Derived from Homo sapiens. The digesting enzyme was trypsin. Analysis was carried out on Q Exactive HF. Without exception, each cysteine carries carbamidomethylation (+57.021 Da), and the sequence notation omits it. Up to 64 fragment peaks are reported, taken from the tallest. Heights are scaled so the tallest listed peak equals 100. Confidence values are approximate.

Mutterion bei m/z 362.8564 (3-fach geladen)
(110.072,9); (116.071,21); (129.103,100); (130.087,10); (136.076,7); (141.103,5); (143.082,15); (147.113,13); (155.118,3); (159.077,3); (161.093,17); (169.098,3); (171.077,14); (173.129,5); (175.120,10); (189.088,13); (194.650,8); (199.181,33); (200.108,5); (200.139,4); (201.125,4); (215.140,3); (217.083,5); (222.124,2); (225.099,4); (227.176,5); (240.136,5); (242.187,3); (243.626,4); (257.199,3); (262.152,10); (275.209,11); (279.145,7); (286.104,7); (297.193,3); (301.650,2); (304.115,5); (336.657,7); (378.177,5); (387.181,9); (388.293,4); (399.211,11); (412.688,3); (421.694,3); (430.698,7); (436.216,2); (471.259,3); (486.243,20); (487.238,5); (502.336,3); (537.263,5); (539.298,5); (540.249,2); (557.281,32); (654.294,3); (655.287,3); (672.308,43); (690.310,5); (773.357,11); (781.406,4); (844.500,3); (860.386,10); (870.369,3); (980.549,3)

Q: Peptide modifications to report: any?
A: Negative.

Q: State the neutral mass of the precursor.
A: The value is 1085.547 Da, the product of (m/z − 1.00728) and 3.

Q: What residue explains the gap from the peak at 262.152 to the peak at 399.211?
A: For a gap of 137.059, the match is histidine (H), with residue mass 137.059.

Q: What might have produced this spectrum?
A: LLSTDASHSR
Confidence: 99%

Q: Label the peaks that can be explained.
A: 175.12 y1 +R, 262.15 y2 +S, 399.21 y3 +H, 200.11 y3++, 486.24 y4 +S, 243.63 y4++, 557.28 y5 +A, 279.15 y5++, 672.31 y6 +D, 336.66 y6++, 773.36 y7 +T, 387.18 y7++, 860.39 y8 +S, 430.70 y8++, 487.24 y9++ +L, 227.18 b2 +LL, 540.25 y5-NH3, 654.29 y6-H2O, 655.29 y6-NH3, 378.18 y7-H2O++, 421.69 y8-H2O++, 199.18 a2, 159.08 AS internal, 161.09 ST-CO internal, 171.08 ST-H2O internal, 173.13 LS-CO internal, 189.09 ST internal, 201.13 LS internal, 217.08 TD internal, 225.10 SH internal, 286.10 STD-H2O internal, 304.12 STD internal, 110.07 H immonium

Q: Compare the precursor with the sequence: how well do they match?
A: The m/z should be 362.8561 in theory, so the error is +0.8 ppm.